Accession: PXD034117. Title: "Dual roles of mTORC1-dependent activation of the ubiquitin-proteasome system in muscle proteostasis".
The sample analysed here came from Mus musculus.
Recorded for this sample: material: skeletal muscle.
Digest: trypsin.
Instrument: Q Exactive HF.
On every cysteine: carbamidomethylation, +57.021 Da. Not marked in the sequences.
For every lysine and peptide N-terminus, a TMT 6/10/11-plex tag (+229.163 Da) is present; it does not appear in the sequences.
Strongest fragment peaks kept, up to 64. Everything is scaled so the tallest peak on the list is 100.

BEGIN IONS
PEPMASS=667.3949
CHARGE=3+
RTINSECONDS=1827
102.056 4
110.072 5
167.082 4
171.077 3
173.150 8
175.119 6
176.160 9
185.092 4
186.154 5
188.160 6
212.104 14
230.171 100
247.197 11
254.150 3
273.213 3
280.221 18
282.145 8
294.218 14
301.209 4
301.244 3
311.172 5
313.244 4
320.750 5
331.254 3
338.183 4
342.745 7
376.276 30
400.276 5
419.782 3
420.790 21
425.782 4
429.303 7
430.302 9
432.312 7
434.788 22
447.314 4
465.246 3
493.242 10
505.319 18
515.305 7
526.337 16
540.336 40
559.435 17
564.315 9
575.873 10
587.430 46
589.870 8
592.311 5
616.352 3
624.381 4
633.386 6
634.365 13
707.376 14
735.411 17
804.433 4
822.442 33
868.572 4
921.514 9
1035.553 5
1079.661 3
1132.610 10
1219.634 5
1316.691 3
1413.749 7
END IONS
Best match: KPPSPNVSTEEK [0.99]
PTMs: only the fixed ones; Formula: C80[13C]12H153N18[15N]3O27; Bond coverage: 11 of 11; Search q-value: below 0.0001; Source protein: Type II inositol 3,4-bisphosphate 4-phosphatase (Inpp4b, Q6P1Y8); Location: 467-478; Protein's organism: Mus musculus
Fragment assignments:
376.276: y1
505.319: y2
634.365: y3
735.411: y4
822.442: y5
921.514: y6
1035.553: y7
1132.610: y8
1219.634: y9
1316.691: y10
1413.749: y11
707.376: y11^2
587.430: b1
294.218: b1^2
342.745: b2^2
868.572: b4
434.788: b4^2
1079.661: b6
540.336: b6^2
589.870: b7^2
633.386: b8^2
616.352: y3-H2O
804.433: y5-H2O
425.782: b4-H2O^2
624.381: b8-H2O^2
559.435: a1
167.082: int PS-H2O
185.092: int PS
212.104: int PN
282.145: int PPS
311.172: int PNV
493.242: int PPSPN
592.311: int PPSPNV
102.056: immonium E
230.171: tag ion